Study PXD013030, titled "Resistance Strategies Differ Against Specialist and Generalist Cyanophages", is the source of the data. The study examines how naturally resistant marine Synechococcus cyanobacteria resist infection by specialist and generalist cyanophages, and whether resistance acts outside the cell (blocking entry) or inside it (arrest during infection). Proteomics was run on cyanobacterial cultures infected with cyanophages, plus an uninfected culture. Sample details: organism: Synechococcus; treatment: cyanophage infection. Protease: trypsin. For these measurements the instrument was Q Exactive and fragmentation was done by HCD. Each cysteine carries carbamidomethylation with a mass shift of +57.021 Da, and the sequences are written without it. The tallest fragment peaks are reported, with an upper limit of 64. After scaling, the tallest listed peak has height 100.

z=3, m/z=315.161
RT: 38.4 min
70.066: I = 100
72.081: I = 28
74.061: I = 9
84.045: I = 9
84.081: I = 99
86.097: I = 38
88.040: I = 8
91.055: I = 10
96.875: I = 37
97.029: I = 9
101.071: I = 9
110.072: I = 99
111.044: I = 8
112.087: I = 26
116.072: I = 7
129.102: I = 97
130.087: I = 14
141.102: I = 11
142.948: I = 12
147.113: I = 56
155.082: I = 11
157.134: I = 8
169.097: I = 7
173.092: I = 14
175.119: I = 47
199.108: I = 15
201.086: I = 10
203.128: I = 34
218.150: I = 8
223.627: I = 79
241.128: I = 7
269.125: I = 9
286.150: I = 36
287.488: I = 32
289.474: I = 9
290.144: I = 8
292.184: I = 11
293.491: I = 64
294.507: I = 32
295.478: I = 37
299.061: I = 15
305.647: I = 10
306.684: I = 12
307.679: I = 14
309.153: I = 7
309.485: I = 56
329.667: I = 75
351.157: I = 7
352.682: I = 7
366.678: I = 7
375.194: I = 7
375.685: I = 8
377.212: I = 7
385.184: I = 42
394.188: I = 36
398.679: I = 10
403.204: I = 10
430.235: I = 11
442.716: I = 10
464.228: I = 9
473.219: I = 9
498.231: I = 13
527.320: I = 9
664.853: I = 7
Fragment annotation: {"70.066": "immonium P", "84.045": "immonium E-H2O", "88.040": "immonium D", "112.087": "immonium R-NH3", "175.119": "y1", "223.627": "y3(2+)", "269.125": "b2-NH3", "286.150": "b2", "290.144": "y2", "309.485": "parent-NH3(3+)", "329.667": "y5(2+)", "385.184": "b6(2+)", "394.188": "y6(2+)", "498.231": "b4"}
Rank 1: REPDRDR - 0.98
Modified residues: none | Elemental formula: C36H62N16O14 | Monoisotopic mass: 942.4631 Da | Matched intensity: 35% | Cleavages seen: 5 of 6 | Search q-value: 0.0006 | Measured neutral mass: 942.461 Da | Order not fixed by the main ion series: P3-D4